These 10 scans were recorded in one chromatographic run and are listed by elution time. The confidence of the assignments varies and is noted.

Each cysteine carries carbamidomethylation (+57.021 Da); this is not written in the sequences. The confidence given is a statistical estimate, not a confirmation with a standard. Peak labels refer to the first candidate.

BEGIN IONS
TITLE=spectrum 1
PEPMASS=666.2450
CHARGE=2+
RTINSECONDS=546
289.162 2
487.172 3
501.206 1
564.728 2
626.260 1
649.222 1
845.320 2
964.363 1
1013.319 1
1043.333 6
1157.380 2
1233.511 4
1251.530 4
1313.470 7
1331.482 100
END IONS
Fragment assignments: y2 at 289.16; y6 at 845.32; y7^2 at 501.21; b3 at 487.17; b7 at 1043.33; b8 at 1157.38; precursor at 1331.48
Interpretation: Y[Phospho]SRPY[Phospho]TDNR
Certainty: likely
Lower-ranked matches: YS[Phospho]RPY[Phospho]TDNR, unlikely

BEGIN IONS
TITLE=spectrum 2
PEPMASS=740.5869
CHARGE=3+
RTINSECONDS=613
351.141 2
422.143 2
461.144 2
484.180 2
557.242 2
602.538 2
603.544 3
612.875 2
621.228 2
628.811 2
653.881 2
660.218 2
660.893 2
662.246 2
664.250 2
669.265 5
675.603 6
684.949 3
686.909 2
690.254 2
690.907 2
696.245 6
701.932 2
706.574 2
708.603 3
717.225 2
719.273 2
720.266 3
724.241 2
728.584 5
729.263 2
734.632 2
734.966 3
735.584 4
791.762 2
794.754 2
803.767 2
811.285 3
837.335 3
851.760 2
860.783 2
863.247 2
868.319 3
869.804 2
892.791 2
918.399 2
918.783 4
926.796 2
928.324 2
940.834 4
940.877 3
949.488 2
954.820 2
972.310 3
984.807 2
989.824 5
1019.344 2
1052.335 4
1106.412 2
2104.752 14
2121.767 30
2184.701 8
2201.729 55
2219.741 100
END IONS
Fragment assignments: y11^2 at 719.27; y13-98^2 at 811.29; y13-17^2 at 851.76; y14-98^2 at 868.32; b5-17 at 484.18; precursor at 2219.74
Interpretation: QNGSNDS[Phospho]DRYSDNEEDS[Phospho]K
Certainty: unlikely
Lower-ranked matches: QNGSNDS[Phospho]DRY[Phospho]SDNEEDSK, unlikely; QNGSNDS[Phospho]DRYS[Phospho]DNEEDSK, unlikely; QNGSNDSDRY[Phospho]SDNEEDS[Phospho]K, unlikely

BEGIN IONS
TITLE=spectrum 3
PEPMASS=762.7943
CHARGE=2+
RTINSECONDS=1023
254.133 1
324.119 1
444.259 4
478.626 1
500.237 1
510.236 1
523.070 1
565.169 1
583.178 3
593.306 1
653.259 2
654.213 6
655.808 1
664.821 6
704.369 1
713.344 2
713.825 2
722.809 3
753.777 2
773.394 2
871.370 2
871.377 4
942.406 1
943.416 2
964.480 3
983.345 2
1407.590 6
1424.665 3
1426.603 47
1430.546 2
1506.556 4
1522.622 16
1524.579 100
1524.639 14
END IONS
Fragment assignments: y4 at 444.26; y7 at 871.37; y8 at 942.41; b5 at 583.18; b6 at 654.21; y7-98 at 773.39; b5-18 at 565.17; b9-98 at 983.35; precursor-18^2 at 753.78; precursor at 1524.58
Interpretation: KGS[Phospho]DDAPYS[Phospho]PTAR
Certainty: probable

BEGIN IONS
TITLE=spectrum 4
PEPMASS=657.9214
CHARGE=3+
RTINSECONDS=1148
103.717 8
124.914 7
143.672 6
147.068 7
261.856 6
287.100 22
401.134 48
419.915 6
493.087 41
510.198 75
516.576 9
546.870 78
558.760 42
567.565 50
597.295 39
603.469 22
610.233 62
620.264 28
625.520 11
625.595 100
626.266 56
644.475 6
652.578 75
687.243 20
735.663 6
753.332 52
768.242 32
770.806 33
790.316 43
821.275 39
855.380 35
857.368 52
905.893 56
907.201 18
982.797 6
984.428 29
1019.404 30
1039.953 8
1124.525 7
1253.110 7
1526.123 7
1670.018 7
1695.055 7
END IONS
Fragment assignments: y5 at 597.30; y7 at 855.38; y8 at 984.43; b13^2 at 821.28; y13-98^2 at 770.81; b9-98 at 1019.40
Interpretation: YGLQDS[Phospho]DEEEEEHPSK
Certainty: likely
Lower-ranked matches: Y[Phospho]GLQDSDEEEEEHPSK, unlikely

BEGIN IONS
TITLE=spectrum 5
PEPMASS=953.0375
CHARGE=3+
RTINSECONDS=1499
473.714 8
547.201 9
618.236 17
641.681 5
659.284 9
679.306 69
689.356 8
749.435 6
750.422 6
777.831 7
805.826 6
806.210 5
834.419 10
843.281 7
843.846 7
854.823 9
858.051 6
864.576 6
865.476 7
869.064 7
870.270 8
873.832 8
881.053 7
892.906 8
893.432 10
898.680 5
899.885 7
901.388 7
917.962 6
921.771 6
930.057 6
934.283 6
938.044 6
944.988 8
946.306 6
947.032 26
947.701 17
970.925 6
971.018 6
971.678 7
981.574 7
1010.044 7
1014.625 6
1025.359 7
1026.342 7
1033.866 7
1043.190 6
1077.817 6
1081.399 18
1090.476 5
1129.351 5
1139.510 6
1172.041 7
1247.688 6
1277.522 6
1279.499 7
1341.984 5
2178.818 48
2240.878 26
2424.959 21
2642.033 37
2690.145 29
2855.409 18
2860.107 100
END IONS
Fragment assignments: y5 at 679.31; y7 at 893.43; y20 at 2424.96; y21^2 at 1277.52; b5 at 547.20; b6 at 618.24; b19 at 2178.82; b23^2 at 1341.98; b19-17^2 at 1081.40; precursor-18^3 at 947.03
Interpretation: DTSENADGQSDENKDDY[Phospho]TIPDEYR
Certainty: likely
Lower-ranked matches: DTSENADGQS[Phospho]DENKDDYTIPDEYR, unlikely

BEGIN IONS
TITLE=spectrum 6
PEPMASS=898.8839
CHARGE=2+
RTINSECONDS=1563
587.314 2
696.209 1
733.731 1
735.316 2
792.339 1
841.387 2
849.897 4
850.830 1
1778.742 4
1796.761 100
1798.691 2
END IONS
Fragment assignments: y5 at 587.31; precursor-98^2 at 849.90; precursor at 1796.76
Interpretation: VDNLTY[Phospho]RTS[Phospho]PDSLR
Certainty: unlikely
Lower-ranked matches: VDNLT[Phospho]YRTS[Phospho]PDSLR, unlikely; VDNLTYRT[Phospho]S[Phospho]PDSLR, unlikely

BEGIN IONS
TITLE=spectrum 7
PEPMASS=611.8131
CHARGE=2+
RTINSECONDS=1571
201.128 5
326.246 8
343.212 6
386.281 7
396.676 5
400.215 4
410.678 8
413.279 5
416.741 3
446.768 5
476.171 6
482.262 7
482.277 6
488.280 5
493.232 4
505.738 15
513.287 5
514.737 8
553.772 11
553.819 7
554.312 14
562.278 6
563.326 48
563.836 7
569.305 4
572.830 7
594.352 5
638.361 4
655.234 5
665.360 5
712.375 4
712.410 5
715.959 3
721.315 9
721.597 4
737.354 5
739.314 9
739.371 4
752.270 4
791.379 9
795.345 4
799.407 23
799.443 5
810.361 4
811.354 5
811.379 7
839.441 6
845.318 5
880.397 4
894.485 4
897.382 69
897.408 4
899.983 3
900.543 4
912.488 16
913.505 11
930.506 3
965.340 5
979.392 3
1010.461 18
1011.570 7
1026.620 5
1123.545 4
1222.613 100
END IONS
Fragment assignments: y3 at 343.21; y6 at 739.31; y7 at 810.36; y8 at 897.38; y9 at 1010.46; y9^2 at 505.74; y10 at 1123.55; y10^2 at 562.28; b3 at 326.25; b4 at 413.28; y5-98 at 513.29; y6-18 at 721.32; y7-98 at 712.38; y7-18^2 at 396.68; y8-98 at 799.41; y9-98 at 912.49; y10-17^2 at 553.77; b6-18 at 594.35; precursor at 1222.61
Interpretation: VLLSAQTS[Phospho]PAR
Certainty: probable
Lower-ranked matches: VLLSAQT[Phospho]SPAR, unlikely

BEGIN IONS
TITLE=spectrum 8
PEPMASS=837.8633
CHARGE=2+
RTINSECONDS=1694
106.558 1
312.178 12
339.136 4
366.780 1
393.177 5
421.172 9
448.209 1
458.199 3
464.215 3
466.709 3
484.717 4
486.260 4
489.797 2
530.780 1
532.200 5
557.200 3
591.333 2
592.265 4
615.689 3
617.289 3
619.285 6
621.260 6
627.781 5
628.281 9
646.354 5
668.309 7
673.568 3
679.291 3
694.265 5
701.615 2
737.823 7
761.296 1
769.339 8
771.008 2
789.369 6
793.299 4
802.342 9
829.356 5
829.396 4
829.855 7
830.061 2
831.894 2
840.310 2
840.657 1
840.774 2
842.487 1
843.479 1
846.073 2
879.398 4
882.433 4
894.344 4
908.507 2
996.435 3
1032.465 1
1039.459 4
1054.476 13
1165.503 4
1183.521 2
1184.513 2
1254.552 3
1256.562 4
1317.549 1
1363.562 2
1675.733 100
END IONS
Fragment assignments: y2 at 312.18; y5 at 769.34; y6 at 882.43; y8 at 1054.48; y9 at 1183.52; y9^2 at 592.27; y10 at 1254.55; y10^2 at 627.78; y12^2 at 737.82; y13^2 at 802.34; b4 at 421.17; b6 at 621.26; b8 at 793.30; b12 at 1363.56; y9-18 at 1165.50; a4 at 393.18; precursor-17^2 at 829.36; precursor-17^2 13C at 829.86
Interpretation: AEGYAEGDLTLY[Phospho]HR
Certainty: confident

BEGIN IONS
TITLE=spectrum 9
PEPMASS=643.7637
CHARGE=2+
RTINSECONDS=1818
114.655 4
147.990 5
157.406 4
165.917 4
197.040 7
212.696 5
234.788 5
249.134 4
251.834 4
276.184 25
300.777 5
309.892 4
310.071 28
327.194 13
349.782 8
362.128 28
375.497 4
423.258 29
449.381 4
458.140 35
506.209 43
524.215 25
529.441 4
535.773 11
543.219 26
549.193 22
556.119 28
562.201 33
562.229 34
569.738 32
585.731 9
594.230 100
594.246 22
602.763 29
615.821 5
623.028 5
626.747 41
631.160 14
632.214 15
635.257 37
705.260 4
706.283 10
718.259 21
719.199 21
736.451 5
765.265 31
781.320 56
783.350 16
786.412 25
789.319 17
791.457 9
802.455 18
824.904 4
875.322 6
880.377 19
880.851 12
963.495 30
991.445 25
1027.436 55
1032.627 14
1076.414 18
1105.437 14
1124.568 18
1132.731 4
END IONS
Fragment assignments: y3 at 423.26; y5 at 781.32; y6 at 880.38; y7 at 1027.44; y8^2 at 594.23; b4 at 506.21; y8-64^2 at 562.23; b8-64 at 1076.41; precursor-17^2 at 635.26
Interpretation: VCM[Oxidation]VY[Phospho]DLYK
Certainty: probable
Lower-ranked matches: VCM[Oxidation]VYDLY[Phospho]K, unlikely

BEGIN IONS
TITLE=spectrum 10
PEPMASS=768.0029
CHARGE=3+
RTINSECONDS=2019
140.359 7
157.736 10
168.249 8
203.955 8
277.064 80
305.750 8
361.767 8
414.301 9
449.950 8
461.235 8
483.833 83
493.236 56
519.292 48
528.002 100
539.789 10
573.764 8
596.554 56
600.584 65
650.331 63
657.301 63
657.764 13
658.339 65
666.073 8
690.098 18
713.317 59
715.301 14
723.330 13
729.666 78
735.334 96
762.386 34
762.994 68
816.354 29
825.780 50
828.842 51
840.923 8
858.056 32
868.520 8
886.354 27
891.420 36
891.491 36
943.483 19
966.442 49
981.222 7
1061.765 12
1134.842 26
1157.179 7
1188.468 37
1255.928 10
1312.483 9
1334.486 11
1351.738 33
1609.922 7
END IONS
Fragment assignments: y4 at 519.29; y8 at 891.42; b6 at 715.30; b7 at 816.35; b8-17 at 886.35; b12-98^2 at 657.30
Interpretation: QDKPMDTSVLS[Phospho]EEGGEPFQK
Certainty: likely
Lower-ranked matches: QDKPMDTS[Phospho]VLSEEGGEPFQK, unlikely

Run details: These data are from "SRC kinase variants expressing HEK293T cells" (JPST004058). The sample derives from Homo sapiens. Sample details: strain: HEK293T; material: cell lysate; extract: TiO2 phosphopeptide enrichment. Peptides were produced with trypsin as the protease.